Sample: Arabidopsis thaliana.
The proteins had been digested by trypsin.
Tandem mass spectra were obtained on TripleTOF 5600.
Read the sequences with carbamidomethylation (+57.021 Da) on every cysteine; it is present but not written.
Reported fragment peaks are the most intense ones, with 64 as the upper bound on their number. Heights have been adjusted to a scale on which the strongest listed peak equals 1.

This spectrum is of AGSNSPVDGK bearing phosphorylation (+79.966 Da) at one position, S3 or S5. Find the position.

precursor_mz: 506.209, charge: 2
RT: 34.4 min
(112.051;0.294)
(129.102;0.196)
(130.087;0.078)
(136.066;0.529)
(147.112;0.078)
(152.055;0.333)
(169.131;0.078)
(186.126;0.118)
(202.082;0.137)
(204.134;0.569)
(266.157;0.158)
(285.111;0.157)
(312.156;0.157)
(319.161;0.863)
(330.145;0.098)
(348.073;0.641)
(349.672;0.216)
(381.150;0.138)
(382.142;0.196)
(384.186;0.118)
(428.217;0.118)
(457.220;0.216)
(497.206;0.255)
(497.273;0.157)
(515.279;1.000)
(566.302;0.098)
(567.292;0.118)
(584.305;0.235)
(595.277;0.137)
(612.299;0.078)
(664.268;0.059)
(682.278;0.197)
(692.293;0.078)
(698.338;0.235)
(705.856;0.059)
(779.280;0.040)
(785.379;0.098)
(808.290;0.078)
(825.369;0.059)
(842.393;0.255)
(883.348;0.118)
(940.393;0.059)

The observation of b4 at 330.145 and y6 at 682.278 is consistent with S5 and inconsistent with S3. The site is S5, and the peptide is written AGSNS(+79.97)PVDGK.

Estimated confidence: confident
Peak identities: 129.102 y1-18; 130.087 y1-17; 147.112 y1; 202.082 int SN; 204.134 y2; 312.156 int PVD; 319.161 y3; 330.145 b4; 349.672 y7-98^2; 457.220 parent-98^2; 497.206 parent-18^2; 497.273 y5-18; 515.279 y5; 584.305 y6-98; 595.277 b7-98; 664.268 y6-18; 682.278 y6; 698.338 y7-98; 785.379 y8-98; 808.290 b8; 842.393 y9-98; 883.348 y8; 940.393 y9